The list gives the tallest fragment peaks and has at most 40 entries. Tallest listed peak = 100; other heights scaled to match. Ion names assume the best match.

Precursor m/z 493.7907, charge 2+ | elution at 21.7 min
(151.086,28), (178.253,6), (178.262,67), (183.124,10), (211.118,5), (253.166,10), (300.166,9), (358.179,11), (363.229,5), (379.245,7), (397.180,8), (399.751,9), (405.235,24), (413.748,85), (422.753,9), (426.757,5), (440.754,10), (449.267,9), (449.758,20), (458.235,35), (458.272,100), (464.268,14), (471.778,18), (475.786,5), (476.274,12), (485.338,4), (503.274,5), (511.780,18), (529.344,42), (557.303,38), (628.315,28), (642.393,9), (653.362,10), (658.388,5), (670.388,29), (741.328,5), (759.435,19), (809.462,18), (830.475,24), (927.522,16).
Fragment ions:
b2-NH3+: 211.12
y3-NH3+: 300.17
b7-NH3++: 405.24
b7++: 413.75
b8-NH3++: 440.75
b8++: 449.27
b4+: 458.24
y5+: 529.34
b5+: 557.30
a6+: 642.39
b6-NH3+: 653.36
y6+: 658.39
b6+: 670.39
y7+: 759.44
b7-NH3+: 809.46
y8+: 830.48
Sequences that fit:
#1 RATEVLRAA, probability 99%
Calculated mass: 985.5669 Da; Mass error: -0.0 ppm; Explained intensity: 47%; Backbone bonds with an ion: 8 of 8; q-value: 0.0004; From protein: SH3 domain-binding protein 5 (SH3BP5, O60239); Residues: 124-132; Neutral mass: 985.567 Da; Order not shown by the fragments: none

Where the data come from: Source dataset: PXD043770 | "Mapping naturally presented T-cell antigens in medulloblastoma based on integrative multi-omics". The sample under study is from Homo sapiens. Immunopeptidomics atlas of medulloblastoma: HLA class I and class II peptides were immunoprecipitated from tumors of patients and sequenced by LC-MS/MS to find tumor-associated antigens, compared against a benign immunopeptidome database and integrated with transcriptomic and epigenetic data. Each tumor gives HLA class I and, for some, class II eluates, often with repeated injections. Sample details: material: brain tumor tissue; clinical group: medulloblastoma; extract: HLA class I immunoprecipitation (W6/32). Keep in mind that nobody digested this sample with a protease before measuring it. Mass spectrometer: Orbitrap Fusion Lumos. Fragmentation method: CID.